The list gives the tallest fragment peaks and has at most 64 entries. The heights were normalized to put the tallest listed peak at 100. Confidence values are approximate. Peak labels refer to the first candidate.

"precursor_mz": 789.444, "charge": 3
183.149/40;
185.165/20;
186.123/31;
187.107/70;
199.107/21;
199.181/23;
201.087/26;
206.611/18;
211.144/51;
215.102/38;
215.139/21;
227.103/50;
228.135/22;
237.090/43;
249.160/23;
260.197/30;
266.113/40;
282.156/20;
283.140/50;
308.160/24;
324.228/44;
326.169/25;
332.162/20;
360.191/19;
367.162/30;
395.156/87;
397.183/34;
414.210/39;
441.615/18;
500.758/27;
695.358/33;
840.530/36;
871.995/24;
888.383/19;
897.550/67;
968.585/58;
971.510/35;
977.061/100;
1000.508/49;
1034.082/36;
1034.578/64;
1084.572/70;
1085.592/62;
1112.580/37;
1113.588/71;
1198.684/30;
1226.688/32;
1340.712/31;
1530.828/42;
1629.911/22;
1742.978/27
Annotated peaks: 260.197 y2; 282.156 b3-H2O; 283.140 b3-NH3; 324.228 int(PIL); 397.183 b4-NH3; 414.210 b4; 871.995 y16++; 977.061 y18++; 1034.082 y19++; 1034.578 y19++ isotope; 1530.828 y14; 1742.978 y16
Likeliest peptide: NGKNPILVAADVYRPAAVEQLK
Estimated probability: 90%
Could also be: none
Molecular formula: C106H176N30O31; Calculated monoisotopic mass: 2365.3118 Da; Explained intensity: 26%; Bond coverage: 5 of 21; Source protein: Signal recognition particle protein (ffh, Q8KD87)

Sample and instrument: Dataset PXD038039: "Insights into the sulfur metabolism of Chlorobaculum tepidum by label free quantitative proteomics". Sample source (organism): Chlorobaculum tepidum TLS. Sample details: material: whole cell lysate; time: 40 hours post incubation. Proteins were subjected to digestion with trypsin. Precursor fragmentation: HCD.